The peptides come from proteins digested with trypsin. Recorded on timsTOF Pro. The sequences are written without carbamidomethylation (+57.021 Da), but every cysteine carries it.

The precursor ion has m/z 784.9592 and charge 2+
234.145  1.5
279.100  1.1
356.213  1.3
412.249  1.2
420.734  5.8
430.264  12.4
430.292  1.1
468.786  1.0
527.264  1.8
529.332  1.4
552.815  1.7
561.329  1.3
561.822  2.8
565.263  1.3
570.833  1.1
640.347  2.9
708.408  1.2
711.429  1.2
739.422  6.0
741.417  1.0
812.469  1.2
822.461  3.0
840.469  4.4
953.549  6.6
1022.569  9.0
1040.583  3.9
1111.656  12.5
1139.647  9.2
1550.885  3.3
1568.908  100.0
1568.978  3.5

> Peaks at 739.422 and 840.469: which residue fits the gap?
The spacing of 101.047 matches threonine (T), whose residue mass is 101.048.

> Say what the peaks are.
ion	m/z
y2	234.145
y4	430.264
y5	529.332
b5	527.264
b6	640.347
b7	739.422
b8	840.469
b8(2+)	420.734
b9	953.549
b10	1040.583
b11	1139.647
y4-18	412.249
y7-18	711.429
b8-18	822.461
b10-18	1022.569
b11-18(2+)	561.329
b11-17(2+)	561.822
a8	812.469
a11	1111.656
parent	1568.908

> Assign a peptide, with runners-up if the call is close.
RQGNALVTLSVPVSK
P(correct): 0.99